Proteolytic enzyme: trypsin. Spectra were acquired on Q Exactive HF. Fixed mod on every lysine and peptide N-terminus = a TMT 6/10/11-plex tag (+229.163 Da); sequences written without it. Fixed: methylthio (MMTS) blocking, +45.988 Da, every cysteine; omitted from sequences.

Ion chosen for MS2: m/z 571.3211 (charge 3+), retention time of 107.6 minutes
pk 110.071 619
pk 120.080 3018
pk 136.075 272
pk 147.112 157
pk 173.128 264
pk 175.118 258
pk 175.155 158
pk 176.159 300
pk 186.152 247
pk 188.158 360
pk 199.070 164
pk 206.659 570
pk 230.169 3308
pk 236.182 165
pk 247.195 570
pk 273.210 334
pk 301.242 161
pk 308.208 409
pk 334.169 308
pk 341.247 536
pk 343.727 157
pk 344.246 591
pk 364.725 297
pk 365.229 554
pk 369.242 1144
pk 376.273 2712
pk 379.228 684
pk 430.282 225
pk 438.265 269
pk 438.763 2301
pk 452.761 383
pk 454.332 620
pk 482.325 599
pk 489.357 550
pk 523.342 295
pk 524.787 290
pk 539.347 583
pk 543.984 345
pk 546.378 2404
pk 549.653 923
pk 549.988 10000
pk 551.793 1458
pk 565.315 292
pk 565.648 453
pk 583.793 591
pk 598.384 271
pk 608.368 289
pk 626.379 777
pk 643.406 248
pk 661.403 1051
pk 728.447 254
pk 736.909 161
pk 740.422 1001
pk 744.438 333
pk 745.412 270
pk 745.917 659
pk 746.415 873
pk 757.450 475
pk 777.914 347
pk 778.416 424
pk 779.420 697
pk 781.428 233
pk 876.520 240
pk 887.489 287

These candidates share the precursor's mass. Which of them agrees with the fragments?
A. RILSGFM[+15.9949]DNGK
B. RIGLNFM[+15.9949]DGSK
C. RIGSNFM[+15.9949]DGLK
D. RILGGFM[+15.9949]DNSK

Answer: C
Matches among the b and y ions: 1 for A, 1 for B, 9 for C and 1 for D.

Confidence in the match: 0.99
Assigned peaks:
| m/z | ion |
|---|---|
| 120.080 | F immonium |
| 230.169 | intact tag |
| 376.273 | y1 |
| 379.228 | b5²⁺ |
| 452.761 | b6²⁺ |
| 482.325 | b2-NH3 |
| 489.357 | y2 |
| 539.347 | b3-NH3 |
| 546.378 | y3 |
| 549.988 | parent-CH4SO³⁺ |
| 565.315 | parent-H2O³⁺ |
| 565.648 | parent-NH3³⁺ |
| 583.793 | b8²⁺ |
| 626.379 | b4-NH3 |
| 643.406 | b4 |
| 661.403 | y4 |
| 740.422 | b5-NH3 |
| 744.438 | y5-CH4SO |
| 757.450 | b5 |
| 887.489 | b6-NH3 |